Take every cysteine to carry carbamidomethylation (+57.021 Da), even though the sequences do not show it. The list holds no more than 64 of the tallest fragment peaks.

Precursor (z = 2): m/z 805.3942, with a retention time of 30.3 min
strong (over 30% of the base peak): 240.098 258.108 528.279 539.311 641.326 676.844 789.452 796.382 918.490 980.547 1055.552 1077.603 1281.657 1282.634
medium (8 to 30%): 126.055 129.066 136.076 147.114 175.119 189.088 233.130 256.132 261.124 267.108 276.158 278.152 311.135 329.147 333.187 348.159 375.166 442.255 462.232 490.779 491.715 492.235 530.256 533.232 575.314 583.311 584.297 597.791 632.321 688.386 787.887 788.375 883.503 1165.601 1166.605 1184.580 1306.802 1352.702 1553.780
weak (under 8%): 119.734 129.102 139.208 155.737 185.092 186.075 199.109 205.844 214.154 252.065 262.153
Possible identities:
- EQAPEHETLLEASR	very strong
Modified residues: none
Formula: C67H108N20O26
Share of listed intensity explained: 53%
Backbone bonds with an ion: 12 of 13
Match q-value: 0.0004
Measured neutral mass: 1608.774 Da
Residues the ladder does not order: E1-Q2
Annotated peaks: 641.326 y11^2; 1281.657 y11; 796.382 parent-18^2; 918.490 y8; 789.452 y7; 528.279 y9^2; 258.108 b2; 240.098 b2-18; 1055.552 y9; 676.844 y12^2; 175.119 y1; 311.135 b3-18; 632.321 y11-18^2; 575.314 y5; 333.187 y3; 1184.580 y10; 1352.702 y12; 462.232 y4; 267.108 internal EH; 584.297 y10-17^2; 329.147 b3; 688.386 y6; 262.153 y2

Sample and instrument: The proteins were cleaved with trypsin. The spectra were recorded with HCD fragmentation.